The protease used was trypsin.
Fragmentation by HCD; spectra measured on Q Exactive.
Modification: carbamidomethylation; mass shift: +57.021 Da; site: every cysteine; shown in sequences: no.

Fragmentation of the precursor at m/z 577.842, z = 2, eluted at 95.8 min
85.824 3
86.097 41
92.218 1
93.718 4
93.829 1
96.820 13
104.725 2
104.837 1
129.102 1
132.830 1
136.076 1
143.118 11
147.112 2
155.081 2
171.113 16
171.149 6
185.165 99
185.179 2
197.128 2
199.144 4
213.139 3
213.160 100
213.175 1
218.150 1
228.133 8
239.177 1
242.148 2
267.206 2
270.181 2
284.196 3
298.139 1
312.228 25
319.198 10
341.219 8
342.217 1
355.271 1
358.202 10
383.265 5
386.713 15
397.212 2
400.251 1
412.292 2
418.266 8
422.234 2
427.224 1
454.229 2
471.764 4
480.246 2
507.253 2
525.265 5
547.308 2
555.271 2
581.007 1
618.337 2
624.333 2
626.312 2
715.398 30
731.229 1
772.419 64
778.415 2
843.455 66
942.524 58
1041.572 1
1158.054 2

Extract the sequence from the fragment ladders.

The precursor m/z of 577.842 at charge 2+ translates to a neutral mass of 1153.669 Da.

y ions, from the C-terminus, starting at water plus a proton (19.018):
y1 147.112: +128.094 = K
y2 218.150: +71.038 = A
y3 319.198: +101.048 = T
y4 418.266: +99.068 = V
y5 547.308: +129.042 = E
y7 715.398: +168.090 = possibly A + P
y8 772.419: +57.021 = G
y9 843.455: +71.036 = A
y10 942.524: +99.069 = V
Delta (MH+ - last y): 212.15 = possibly L/I + V

The b ladder begins at 1.007 (a proton) and is read from the N-terminus:
b2 213.160: +212.153 = possibly L/I + V
b3 312.228: +99.068 = V
b4 383.265: +71.037 = A

That gives {212.153}VAG{168.090}EVTAK; these steps do not settle the rest.

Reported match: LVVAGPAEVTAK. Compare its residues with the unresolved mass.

The gap of 212.153 is LV, calculated 212.152.
The gap of 168.090 is PA, calculated 168.090.
Calculated mass 1153.671 Da; observed 1153.669 Da.

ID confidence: secure, 99%
What each peak is:
  86.10 L/I immonium
  129.10 y1-H2O
  143.12 internal VA-CO
  147.11 y1
  155.08 internal GP
  171.11 internal VA
  171.15 internal VV-CO
  185.17 a2
  199.14 internal VV
  213.16 b2
  218.15 y2
  228.13 internal VAG
  270.18 internal VVA
  298.14 internal PAE
  312.23 b3
  319.20 y3
  355.27 a4
  358.20 y7++
  383.27 b4
  386.71 y8++
  400.25 y4-H2O
  418.27 y4
  422.23 y9++
  471.76 y10++
  547.31 y5
  715.40 y7
  772.42 y8
  843.46 y9
  942.52 y10